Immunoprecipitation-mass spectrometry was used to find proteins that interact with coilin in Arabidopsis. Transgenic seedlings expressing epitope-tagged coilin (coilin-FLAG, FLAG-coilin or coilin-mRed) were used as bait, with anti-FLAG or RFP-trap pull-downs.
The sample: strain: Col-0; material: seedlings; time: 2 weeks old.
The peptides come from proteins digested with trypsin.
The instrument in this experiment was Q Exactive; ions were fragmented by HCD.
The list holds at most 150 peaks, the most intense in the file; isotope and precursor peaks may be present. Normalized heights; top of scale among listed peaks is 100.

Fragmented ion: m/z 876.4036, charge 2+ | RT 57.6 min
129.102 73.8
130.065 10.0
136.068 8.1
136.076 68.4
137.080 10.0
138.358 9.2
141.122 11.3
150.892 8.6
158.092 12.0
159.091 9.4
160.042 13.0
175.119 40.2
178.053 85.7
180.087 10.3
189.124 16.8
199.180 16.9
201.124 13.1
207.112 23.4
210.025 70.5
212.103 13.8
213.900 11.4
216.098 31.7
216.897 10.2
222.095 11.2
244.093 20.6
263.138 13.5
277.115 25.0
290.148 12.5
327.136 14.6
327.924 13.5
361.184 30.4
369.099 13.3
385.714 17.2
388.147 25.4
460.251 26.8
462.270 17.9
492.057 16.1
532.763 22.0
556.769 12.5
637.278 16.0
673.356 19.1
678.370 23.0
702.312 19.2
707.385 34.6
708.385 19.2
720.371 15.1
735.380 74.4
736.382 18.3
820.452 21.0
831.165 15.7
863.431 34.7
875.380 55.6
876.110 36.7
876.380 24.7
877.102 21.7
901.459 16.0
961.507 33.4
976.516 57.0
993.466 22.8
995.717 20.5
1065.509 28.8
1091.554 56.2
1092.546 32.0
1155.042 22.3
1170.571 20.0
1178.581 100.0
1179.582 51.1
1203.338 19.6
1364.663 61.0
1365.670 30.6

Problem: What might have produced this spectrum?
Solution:
* SGDQWSDLQGFAVADR (prob. 99%)

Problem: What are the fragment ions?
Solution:
y11: 1178.581
y7: 735.380
y12: 1364.663
y9: 976.516
y10: 1091.554
y11 iso1: 1179.582
y1: 175.119
y8: 863.431
y12 iso1: 1365.670
y3: 361.184
y4: 460.251
b4: 388.147
y6: 678.370
y7 iso1: 736.382
y2: 290.148
y1-NH3: 158.092
immonium W: 159.091

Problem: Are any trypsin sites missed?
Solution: None.